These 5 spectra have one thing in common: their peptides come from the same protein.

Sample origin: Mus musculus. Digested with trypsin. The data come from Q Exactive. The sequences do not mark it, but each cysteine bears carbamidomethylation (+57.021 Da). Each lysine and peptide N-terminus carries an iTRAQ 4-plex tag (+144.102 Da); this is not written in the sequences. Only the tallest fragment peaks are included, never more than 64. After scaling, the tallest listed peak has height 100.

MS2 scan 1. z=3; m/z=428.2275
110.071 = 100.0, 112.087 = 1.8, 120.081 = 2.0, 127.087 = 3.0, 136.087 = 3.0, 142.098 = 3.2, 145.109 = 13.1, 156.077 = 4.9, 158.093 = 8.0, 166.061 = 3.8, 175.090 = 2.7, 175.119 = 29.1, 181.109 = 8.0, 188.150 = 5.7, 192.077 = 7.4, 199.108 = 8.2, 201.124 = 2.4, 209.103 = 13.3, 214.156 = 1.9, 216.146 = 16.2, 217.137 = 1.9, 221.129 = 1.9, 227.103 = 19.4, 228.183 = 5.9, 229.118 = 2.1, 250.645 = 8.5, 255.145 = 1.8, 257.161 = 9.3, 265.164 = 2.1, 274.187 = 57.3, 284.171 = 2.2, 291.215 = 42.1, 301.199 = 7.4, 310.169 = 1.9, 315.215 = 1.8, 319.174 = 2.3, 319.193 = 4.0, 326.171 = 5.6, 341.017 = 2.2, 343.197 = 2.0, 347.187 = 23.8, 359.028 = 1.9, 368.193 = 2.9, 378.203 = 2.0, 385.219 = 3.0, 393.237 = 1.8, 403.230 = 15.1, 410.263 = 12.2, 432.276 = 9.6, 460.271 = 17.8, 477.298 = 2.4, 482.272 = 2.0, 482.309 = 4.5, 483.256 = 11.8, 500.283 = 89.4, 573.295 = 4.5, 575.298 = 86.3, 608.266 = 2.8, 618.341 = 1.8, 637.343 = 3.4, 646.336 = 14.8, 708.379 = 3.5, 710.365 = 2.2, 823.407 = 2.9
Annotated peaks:
| m/z | ion |
|---|---|
| 110.071 | imm(H) |
| 112.087 | imm(R-NH3) |
| 145.109 | cleaved tag |
| 158.093 | y1-NH3 |
| 175.119 | y1 |
| 181.109 | internal AH-CO |
| 188.150 | a1 |
| 199.108 | internal PE-CO |
| 201.124 | internal LD-CO |
| 209.103 | internal AH |
| 216.146 | b1 |
| 227.103 | internal PE |
| 229.118 | internal LD |
| 250.645 | y4^2 |
| 257.161 | y2-NH3 |
| 274.187 | y2 |
| 310.169 | y5-H2O^2 |
| 319.174 | y5^2 |
| 319.193 | a2 |
| 326.171 | internal PEV |
| 347.187 | b2 |
| 385.219 | y3-H2O |
| 403.230 | y3 |
| 432.276 | a3 |
| 460.271 | b3 |
| 482.272 | y4-H2O |
| 483.256 | y4-NH3 |
| 500.283 | y4 |
| 575.298 | b4 |
| 618.341 | a5 |
| 637.343 | y5 |
| 646.336 | b5 |
| 708.379 | y6 |
| 823.407 | y7 |
Interpretation: AMLDAHPEVR [very high]

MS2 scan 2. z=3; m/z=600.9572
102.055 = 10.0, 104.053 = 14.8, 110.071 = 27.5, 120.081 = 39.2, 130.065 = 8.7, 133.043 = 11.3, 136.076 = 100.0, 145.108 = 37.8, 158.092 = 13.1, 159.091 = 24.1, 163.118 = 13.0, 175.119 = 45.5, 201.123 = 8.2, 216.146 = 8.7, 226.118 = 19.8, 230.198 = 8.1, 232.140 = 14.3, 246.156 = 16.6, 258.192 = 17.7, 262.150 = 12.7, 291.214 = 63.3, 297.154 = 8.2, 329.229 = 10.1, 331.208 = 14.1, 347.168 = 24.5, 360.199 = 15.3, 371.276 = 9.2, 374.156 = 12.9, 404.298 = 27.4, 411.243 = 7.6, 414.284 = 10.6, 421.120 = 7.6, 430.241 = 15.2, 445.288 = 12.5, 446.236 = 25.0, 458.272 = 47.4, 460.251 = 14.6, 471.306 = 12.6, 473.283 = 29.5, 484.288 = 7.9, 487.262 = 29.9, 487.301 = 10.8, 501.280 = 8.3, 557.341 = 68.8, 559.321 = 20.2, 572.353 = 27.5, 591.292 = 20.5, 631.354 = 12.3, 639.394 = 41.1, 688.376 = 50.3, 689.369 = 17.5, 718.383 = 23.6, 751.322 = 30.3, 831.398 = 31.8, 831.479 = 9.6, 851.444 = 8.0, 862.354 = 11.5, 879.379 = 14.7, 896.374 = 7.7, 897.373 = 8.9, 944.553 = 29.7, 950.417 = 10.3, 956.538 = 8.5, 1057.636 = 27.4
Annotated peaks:
| m/z | ion |
|---|---|
| 102.055 | imm(E) |
| 104.053 | imm(M) |
| 133.043 | imm(C(cam)) |
| 136.076 | imm(Y) |
| 145.108 | cleaved tag |
| 158.092 | y1-NH3 |
| 175.119 | y1 |
| 216.146 | b1 |
| 232.140 | y2 |
| 329.229 | b2 |
| 331.208 | y3 |
| 421.120 | internal CME |
| 458.272 | b3 |
| 460.251 | y4 |
| 557.341 | b4 |
| 591.292 | y5 |
| 688.376 | b5 |
| 751.322 | y6 |
| 851.444 | b6 |
| 862.354 | y7-NH3 |
| 879.379 | y7 |
| 950.417 | y8 |
Interpretation: AIEVMYAQCMEVGR [very high]

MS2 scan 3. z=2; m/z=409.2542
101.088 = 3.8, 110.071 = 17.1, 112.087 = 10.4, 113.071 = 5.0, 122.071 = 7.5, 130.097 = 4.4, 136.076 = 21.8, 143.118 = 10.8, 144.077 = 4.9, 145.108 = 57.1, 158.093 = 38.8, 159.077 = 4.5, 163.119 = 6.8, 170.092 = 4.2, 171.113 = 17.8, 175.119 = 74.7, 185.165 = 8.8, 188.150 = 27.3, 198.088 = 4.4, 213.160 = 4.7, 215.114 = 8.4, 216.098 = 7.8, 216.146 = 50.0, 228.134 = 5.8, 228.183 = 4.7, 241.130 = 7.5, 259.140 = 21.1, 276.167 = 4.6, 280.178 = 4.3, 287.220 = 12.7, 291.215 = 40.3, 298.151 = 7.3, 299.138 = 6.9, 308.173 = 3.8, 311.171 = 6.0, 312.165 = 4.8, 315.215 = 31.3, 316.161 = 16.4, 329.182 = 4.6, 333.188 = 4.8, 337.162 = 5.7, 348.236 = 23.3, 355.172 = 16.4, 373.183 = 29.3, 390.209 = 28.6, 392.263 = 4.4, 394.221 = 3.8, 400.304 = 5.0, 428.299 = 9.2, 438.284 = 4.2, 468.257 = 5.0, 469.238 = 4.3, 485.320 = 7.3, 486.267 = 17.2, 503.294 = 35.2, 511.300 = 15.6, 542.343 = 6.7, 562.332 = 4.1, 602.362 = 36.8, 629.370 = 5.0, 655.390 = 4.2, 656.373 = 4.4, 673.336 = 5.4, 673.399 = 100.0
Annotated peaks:
| m/z | ion |
|---|---|
| 112.087 | imm(R-NH3) |
| 143.118 | internal LG-CO |
| 145.108 | cleaved tag |
| 158.093 | y1-NH3 |
| 159.077 | internal GT |
| 171.113 | internal LG |
| 175.119 | y1 |
| 185.165 | internal VL-CO |
| 188.150 | a1 |
| 198.088 | internal GGT-H2O |
| 213.160 | internal VL |
| 216.098 | internal GGT |
| 216.146 | b1 |
| 228.134 | internal LGG |
| 259.140 | y2-NH3 |
| 276.167 | y2 |
| 287.220 | a2 |
| 315.215 | b2 |
| 316.161 | y3-NH3 |
| 329.182 | internal LGGT |
| 333.188 | y3 |
| 373.183 | y4-NH3 |
| 390.209 | y4 |
| 400.304 | a3 |
| 428.299 | b3 |
| 485.320 | b4 |
| 486.267 | y5-NH3 |
| 503.294 | y5 |
| 542.343 | b5 |
| 602.362 | y6 |
Interpretation: AVLGGTR [very high]

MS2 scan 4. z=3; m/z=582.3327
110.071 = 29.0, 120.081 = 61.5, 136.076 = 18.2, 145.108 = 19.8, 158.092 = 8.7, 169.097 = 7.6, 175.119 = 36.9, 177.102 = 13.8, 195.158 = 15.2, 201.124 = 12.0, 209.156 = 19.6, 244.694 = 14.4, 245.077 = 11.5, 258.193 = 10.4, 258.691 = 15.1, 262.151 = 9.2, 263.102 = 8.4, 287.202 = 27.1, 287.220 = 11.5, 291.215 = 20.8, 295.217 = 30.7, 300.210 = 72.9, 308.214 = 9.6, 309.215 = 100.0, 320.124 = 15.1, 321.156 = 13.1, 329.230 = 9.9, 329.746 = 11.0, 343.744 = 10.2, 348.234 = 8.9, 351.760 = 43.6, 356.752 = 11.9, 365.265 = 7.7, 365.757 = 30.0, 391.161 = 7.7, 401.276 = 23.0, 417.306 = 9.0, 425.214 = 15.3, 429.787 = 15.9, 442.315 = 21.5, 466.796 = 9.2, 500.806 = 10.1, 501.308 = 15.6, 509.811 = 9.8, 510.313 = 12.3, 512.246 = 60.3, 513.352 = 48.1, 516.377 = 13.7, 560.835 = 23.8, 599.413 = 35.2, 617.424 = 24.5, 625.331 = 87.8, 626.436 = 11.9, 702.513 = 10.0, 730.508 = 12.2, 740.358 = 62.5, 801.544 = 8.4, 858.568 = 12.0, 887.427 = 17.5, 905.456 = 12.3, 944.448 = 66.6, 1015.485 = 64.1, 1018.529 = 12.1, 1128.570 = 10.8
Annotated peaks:
| m/z | ion |
|---|---|
| 120.081 | imm(F) |
| 136.076 | imm(Y) |
| 145.108 | cleaved tag |
| 158.092 | y1-NH3 |
| 175.119 | y1 |
| 201.124 | internal VT |
| 209.156 | b1^2 |
| 258.691 | b2^2 |
| 263.102 | internal FD |
| 300.210 | b3-H2O^2 |
| 309.215 | b3^2 |
| 320.124 | internal GFD |
| 321.156 | y2-NH3 |
| 356.752 | b4-H2O^2 |
| 365.757 | b4^2 |
| 391.161 | internal AGFD |
| 401.276 | b5^2 |
| 417.306 | b1 |
| 425.214 | y3 |
| 429.787 | b6^2 |
| 512.246 | y4 |
| 516.377 | b2 |
| 560.835 | b8^2 |
| 599.413 | b3-H2O |
| 617.424 | b3 |
| 625.331 | y5 |
| 702.513 | a4 |
| 730.508 | b4 |
| 740.358 | y6 |
| 801.544 | b5 |
| 858.568 | b6 |
| 887.427 | y7 |
| 944.448 | y8 |
| 1015.485 | y9 |
| 1128.570 | y10 |
Interpretation: KVTIAGFDLSSYR [very high]

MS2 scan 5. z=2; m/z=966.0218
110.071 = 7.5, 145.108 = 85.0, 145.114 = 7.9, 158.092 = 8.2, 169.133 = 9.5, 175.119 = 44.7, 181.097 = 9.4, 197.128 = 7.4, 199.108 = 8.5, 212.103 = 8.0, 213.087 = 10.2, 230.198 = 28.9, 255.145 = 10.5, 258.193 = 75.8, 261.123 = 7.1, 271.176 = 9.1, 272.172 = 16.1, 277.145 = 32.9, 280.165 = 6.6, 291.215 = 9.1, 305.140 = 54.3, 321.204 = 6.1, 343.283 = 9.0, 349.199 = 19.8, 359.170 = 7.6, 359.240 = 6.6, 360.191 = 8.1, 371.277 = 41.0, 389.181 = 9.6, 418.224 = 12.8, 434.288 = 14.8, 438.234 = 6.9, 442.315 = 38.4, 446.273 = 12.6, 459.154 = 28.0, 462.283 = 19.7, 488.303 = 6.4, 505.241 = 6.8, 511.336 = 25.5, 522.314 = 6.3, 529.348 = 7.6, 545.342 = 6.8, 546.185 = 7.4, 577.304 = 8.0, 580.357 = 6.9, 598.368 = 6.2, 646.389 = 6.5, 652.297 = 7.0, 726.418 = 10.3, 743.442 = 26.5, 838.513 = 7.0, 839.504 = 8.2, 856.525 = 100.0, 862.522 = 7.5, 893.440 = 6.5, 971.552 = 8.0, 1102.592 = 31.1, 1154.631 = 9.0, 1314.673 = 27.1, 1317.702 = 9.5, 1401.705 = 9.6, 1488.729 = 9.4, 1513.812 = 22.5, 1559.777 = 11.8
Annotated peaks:
| m/z | ion |
|---|---|
| 110.071 | imm(H) |
| 145.108 | cleaved tag |
| 158.092 | y1-NH3 |
| 175.119 | y1 |
| 255.145 | y2-NH3 |
| 272.172 | y2 |
| 277.145 | a1 |
| 305.140 | b1 |
| 360.191 | internal PVY |
| 418.224 | b2 |
| 522.314 | y4 |
| 652.297 | internal PVYYE |
| 862.522 | y7 |
| 1154.631 | y9 |
| 1317.702 | y10 |
| 1513.812 | y12 |
Interpretation: CLPVYYEQLVLHPR [high]
Likely co-fragmented peptide: IIASSPDMDLPTVSALR, 2+, precursor 965.53. Ions: y3 359.240, b2 371.277, b3 442.315, y4 446.273, b4 529.348, y5 545.342, y6 646.389, y7 743.442, y8 856.525, y9 971.552, y10 1102.592, y12 1314.673, y13 1401.705, y14 1488.729, y15 1559.777

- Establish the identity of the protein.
  Protein-tyrosine sulfotransferase 2 (Tpst2, O88856).

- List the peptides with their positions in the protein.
  AVLGGTR (33-39), AMLDAHPEVR (85-94), KVTIAGFDLSSYR (195-207), AIEVMYAQCMEVGR (216-229), CLPVYYEQLVLHPR (232-245).

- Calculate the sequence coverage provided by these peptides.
  They cover 58 of 376 residues (15%).